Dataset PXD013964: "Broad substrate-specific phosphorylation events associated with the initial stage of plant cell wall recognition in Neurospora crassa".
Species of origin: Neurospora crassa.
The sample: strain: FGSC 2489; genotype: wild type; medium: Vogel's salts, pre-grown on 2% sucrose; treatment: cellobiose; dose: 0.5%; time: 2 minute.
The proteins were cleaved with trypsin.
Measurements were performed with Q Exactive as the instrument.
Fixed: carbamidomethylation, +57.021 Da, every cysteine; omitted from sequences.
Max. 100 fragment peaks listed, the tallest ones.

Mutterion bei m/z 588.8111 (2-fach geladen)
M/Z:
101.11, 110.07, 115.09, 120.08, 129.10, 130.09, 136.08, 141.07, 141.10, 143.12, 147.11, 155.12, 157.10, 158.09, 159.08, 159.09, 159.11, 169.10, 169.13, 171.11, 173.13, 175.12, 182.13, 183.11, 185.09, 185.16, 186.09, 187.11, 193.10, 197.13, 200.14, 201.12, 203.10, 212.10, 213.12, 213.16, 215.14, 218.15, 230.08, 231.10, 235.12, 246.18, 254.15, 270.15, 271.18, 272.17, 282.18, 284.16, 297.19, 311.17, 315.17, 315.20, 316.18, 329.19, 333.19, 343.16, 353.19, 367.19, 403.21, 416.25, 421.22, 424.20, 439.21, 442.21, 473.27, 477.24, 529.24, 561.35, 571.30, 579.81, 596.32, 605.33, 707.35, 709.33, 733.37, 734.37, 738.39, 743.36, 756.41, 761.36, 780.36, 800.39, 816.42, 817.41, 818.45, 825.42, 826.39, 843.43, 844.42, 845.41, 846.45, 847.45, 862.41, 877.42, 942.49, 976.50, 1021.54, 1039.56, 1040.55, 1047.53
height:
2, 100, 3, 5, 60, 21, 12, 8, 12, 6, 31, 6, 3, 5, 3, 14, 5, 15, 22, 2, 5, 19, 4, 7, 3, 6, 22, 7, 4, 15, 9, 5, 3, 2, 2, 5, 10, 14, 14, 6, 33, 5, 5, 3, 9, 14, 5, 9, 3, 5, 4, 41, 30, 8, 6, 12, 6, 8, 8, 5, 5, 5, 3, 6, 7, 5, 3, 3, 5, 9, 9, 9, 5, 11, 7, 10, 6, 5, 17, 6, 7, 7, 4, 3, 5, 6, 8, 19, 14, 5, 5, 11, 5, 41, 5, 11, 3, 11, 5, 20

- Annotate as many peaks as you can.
    101.11 immonium K
  110.07 immonium H
  129.10 y(1)-H2O
  130.09 y(1)-NH3
  141.07 int GT-H2O
  141.10 int PA-CO
  147.11 y(1)
  157.10 int SP-CO
  159.08 int GT
  159.09 immonium W
  159.11 int VS-CO
  169.10 int PA
  169.13 int PV-CO
  185.09 int SP
  187.11 int VS
  197.13 int PV
  200.14 y(2)-H2O
  201.12 y(2)-NH3
  218.15 y(2)
  235.12 b(2)
  270.15 int TPA
  297.19 y(3)-H2O
  315.20 y(3)
  316.18 b(3)-H2O
  403.21 b(4)-H2O
  416.25 y(4)
  421.22 b(4)
  442.21 int PWGT
  473.27 y(5)
  579.81 parent-H2O^2
  738.39 y(7)-H2O
  743.36 b(7)-H2O
  756.41 y(7)
  761.36 b(7)
  825.42 y(8)-H2O
  826.39 y(8)-NH3
  843.43 y(8)
  844.42 b(8)-H2O
  862.41 b(8)
  942.49 y(9)
  1021.54 y(10)-H2O
  1039.56 y(10)

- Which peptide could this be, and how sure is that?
  HPVSPWGTPAK
Posterior probability: 99%

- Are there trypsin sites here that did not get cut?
  Missed sites: 0.

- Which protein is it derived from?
  Large ribosomal subunit protein uL2m (rml2, Q7SCX7), residues 341 to 351.

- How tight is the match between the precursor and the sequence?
  theoretical_mz=588.8116; error=-0.9 ppm.

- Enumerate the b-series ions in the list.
  b2, b4, b7 and b8.